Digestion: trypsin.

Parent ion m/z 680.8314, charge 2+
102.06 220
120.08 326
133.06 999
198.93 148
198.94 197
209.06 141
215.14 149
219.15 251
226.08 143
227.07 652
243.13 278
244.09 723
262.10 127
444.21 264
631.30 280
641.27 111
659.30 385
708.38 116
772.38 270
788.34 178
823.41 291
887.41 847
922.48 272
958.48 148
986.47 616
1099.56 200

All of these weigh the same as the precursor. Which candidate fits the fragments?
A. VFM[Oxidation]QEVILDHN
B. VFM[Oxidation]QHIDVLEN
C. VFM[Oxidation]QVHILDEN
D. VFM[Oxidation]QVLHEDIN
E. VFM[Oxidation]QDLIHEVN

Choice B (VFM[Oxidation]QHIDVLEN).

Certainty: almost certain
Fragment matches: 133.06 -> y(1), 262.10 -> y(2), 631.30 -> y(10)^2+, 659.30 -> b(5), 772.38 -> b(6), 887.41 -> b(7), 444.21 -> b(7)^2+, 986.47 -> b(8), 1099.56 -> b(9), 244.09 -> y(2)-18, 708.38 -> b(6)-64, 823.41 -> b(7)-64, 922.48 -> b(8)-64, 219.15 -> a(2), 958.48 -> a(8), 215.14 -> int(LE-28), 243.13 -> int(LE), 102.06 -> immonium E, 120.08 -> immonium F